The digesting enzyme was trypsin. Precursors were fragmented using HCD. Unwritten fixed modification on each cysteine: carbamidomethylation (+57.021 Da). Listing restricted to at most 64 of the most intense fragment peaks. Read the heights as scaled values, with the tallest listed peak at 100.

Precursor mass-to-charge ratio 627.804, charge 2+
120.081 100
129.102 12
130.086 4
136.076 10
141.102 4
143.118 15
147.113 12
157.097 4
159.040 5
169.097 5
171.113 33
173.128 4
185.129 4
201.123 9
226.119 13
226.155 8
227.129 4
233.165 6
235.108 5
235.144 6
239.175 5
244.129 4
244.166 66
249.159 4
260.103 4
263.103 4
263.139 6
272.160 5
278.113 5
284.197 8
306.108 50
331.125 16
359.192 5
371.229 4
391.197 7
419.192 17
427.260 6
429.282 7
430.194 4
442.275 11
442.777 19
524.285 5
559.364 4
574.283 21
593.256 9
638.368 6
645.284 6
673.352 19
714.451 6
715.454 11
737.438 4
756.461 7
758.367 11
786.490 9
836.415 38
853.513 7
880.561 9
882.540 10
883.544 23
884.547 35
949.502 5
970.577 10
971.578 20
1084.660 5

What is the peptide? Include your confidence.
(+43.01)-DFIYVSQDPK
Match probability: 0.85
Could also be: anything else (confidence 0.15)

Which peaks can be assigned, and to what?
imm(F): 120.081
y2: 244.166
b2: 306.108
y7: 836.415
y5: 574.283
y6: 673.352
b3: 419.192
int SQD: 331.125
y1: 147.113
y1-H2O: 129.102
imm(Y): 136.076
y2-H2O: 226.155
a3: 391.197
int YV-CO: 235.144
int YV: 263.139
a2: 278.113
y3: 359.192
y8: 949.502
b1: 159.040
y1-NH3: 130.086
int VSQD: 430.194

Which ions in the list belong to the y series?
y1, y2, y3, y5, y6, y7 and y8.